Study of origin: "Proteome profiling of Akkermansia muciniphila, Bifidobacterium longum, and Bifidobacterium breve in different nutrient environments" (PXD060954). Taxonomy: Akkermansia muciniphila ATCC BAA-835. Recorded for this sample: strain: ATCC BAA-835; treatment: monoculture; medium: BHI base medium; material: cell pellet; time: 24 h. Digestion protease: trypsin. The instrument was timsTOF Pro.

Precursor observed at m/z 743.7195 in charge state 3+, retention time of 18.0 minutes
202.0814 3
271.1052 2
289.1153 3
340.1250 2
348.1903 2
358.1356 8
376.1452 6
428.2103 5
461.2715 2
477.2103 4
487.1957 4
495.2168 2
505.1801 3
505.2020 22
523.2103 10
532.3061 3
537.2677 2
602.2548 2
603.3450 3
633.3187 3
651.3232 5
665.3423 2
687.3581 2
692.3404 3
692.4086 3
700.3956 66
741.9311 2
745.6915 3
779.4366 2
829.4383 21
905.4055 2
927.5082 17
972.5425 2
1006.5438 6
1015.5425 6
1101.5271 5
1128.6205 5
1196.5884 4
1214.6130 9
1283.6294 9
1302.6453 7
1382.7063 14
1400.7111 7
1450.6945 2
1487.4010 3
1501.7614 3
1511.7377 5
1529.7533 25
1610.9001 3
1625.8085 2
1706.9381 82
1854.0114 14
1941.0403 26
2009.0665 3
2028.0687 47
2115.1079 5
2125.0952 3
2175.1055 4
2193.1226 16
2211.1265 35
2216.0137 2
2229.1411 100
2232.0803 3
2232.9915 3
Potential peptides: {"NSSSFPERPVISVEPAALSGGK": 0.99}
Mods: none
Formula: C97H157N27O33
Calculated monoisotopic mass: 2228.1437 Da
Bonds covered: 15 of 21
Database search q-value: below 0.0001
From protein: Uncharacterized protein (Amuc_1834, B2UN41)
Protein positions: 146-167
Residues whose order the peaks leave open: P6-R8, P9-V10, S19-K22
Assignments:
m/z 2229.1411: prec
m/z 1706.9381: y17
m/z 700.3956: y8
m/z 2028.0687: y20
m/z 1941.0403: y19
m/z 1529.7533: b14
m/z 505.2020: b5-H2O
m/z 829.4383: y9
m/z 927.5082: y18 2+
m/z 1382.7063: b13-H2O
m/z 1854.0114: y18
m/z 523.2103: b5
m/z 1214.6130: b11
m/z 1283.6294: b12-H2O
m/z 358.1356: b4-H2O
m/z 1400.7111: b13
m/z 1015.5425: y11
m/z 376.1452: b4
m/z 2115.1079: y21
m/z 1101.5271: b10
m/z 1128.6205: y12
m/z 651.3232: b12 2+
m/z 1511.7377: b14-H2O
m/z 1501.7614: a14
m/z 202.0814: b2
m/z 603.3450: y7
m/z 692.4086: int. PERPVI
m/z 289.1153: b3
m/z 692.3404: b13-NH3 2+
m/z 532.3061: y6
m/z 461.2715: y5
m/z 271.1052: b3-H2O
m/z 495.2168: a5
m/z 905.4055: b8
m/z 348.1903: y4
m/z 602.2548: b6-H2O